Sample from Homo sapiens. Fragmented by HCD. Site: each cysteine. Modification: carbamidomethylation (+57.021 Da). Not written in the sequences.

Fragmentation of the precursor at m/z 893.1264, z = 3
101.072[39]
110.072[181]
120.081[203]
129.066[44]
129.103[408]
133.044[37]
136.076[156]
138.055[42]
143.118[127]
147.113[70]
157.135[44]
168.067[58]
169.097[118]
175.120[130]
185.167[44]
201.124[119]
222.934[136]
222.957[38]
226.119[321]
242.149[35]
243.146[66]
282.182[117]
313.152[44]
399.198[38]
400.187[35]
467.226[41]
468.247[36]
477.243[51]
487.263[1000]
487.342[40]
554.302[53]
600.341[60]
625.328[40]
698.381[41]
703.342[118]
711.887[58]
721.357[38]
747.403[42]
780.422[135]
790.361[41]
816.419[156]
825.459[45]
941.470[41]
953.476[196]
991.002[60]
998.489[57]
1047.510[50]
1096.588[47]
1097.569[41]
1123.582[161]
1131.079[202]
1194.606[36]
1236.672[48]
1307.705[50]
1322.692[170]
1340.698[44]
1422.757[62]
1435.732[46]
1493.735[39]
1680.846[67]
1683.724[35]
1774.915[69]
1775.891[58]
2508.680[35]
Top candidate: SSNKPAIVEAGGMQALGLHLTDPSQR (high)
Modifications: none; Molecular formula: C113H189N35O38S; Calculated monoisotopic mass: 2676.3653 Da; Mass error: -3.0 ppm; Intensity explained: 50%; Cleavages seen: 11 of 25; Source protein: Catenin beta-1 (CTNNB1, P35222); Location: 351-376; Protein's organism: Homo sapiens; Measured neutral mass: 2676.357 Da
Explained peaks: 175.120 = y1; 487.263 = y4; 703.342 = y6; 816.419 = y7; 953.476 = y8; 477.243 = y8++; 1123.582 = y10; 1236.672 = y11; 1307.705 = y12; 1680.846 = y16; 1131.079 = y22++; 698.381 = b7; 721.357 = b15++; 399.198 = b4-H2O; 400.187 = b4-NH3; 780.422 = b8-NH3; 129.066 = internal-AG; 169.097 = internal-PA; 242.149 = internal-ALG; 243.146 = internal-NK; 282.182 = internal-PAI; 313.152 = internal-PSQ; 467.226 = internal-HLTD; 101.072 = imm. Q; 110.072 = imm. H